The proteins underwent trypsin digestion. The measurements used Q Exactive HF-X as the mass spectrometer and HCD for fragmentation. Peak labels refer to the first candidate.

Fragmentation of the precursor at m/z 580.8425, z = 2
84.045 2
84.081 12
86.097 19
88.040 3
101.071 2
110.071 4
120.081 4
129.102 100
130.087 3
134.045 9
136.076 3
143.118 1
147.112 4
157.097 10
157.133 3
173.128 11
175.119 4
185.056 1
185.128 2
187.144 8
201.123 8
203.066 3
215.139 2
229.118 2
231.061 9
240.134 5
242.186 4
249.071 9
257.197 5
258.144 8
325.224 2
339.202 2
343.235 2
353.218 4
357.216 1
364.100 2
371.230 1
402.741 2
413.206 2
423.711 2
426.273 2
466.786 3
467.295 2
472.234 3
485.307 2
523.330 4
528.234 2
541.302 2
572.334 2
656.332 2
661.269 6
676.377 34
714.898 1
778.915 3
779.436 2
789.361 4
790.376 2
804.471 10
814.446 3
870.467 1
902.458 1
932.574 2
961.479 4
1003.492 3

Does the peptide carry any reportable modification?
No modifications to list.

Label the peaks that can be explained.
175.119 [y1 +R]; 676.377 [y5]; 804.471 [y6 +K]; 402.741 [y6²⁺]; 932.574 [y7 +K]; 466.786 [y7²⁺]; 523.330 [y8²⁺ +L]; 229.118 [b2 +DL]; 357.216 [b3 +K]; 485.307 [b4 +K]; 339.202 [b3-H2O]; 467.295 [b4-H2O]; 88.040 [a1]; 201.123 [a2]; 572.334 [precursor-NH3²⁺]; 84.045 [Q-NH3 immonium]; 84.081 [K-NH3 immonium]; 86.097 [L/I immonium]; 101.071 [Q immonium]; 136.076 [Y immonium]

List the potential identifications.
{"DLKKPIYQR": "firm"}

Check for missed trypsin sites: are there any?
Yes, 1: after K3.